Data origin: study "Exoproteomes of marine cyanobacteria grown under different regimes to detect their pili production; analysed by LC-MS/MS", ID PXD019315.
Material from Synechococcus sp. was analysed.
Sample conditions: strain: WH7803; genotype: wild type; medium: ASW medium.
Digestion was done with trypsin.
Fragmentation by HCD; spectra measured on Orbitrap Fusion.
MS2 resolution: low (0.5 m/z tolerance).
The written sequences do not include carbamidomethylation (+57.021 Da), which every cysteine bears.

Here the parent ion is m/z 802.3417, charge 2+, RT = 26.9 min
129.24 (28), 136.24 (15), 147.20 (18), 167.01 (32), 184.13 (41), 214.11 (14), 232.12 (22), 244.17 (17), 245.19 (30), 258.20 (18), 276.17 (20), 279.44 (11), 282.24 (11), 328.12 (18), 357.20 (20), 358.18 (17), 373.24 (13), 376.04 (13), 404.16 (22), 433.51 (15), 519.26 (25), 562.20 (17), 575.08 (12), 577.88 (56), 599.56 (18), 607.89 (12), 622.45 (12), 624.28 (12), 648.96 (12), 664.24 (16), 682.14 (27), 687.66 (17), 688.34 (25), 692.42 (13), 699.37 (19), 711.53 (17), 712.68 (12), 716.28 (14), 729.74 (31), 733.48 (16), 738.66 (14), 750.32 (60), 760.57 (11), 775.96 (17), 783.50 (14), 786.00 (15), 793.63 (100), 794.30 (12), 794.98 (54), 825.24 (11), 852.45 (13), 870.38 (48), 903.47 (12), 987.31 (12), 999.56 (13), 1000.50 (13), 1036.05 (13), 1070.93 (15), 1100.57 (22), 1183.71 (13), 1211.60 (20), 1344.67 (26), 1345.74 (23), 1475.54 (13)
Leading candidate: QMDETESTYDKEK (0.99)
Modifications: none; Chemical formula: C65H102N16O29S; Intensity explained: 42%; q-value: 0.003; Measured neutral mass: 1602.669 Da; Order not shown by the fragments: D3-E4
Ions assigned:
129.24 28 y1-H2O
136.24 15 imm(Y)
147.20 18 y1
167.01 32 none
184.13 41 none
214.11 14 none
232.12 22 a2
244.17 17 none
245.19 30 none
258.20 18 y2-H2O
276.17 20 y2
279.44 11 none
282.24 11 none
328.12 18 none
357.20 20 b3-H2O
358.18 17 none
373.24 13 none
376.04 13 none
404.16 22 y3
433.51 15 none
519.26 25 y4
562.20 17 none
575.08 12 none
577.88 56 none
599.56 18 none
607.89 12 none
622.45 12 none
624.28 12 none
648.96 12 none
664.24 16 none
682.14 27 y5
687.66 17 none
688.34 25 none
692.42 13 none
699.37 19 none
711.53 17 none
712.68 12 none
716.28 14 b6-H2O
729.74 31 b12(2+) or y12-H2O(2+)
733.48 16 none
738.66 14 y12(2+)
750.32 60 none
760.57 11 none
775.96 17 none
783.50 14 y6
786.00 15 none
793.63 100 parent-H2O(2+)
794.30 12 none
794.98 54 none
825.24 11 none
852.45 13 y7-H2O
870.38 48 y7
903.47 12 none
987.31 12 none
999.56 13 y8
1000.50 13 none
1036.05 13 none
1070.93 15 none
1100.57 22 y9
1183.71 13 none
1211.60 20 y10-H2O
1344.67 26 y11
1345.74 23 y11 isotope
1475.54 13 y12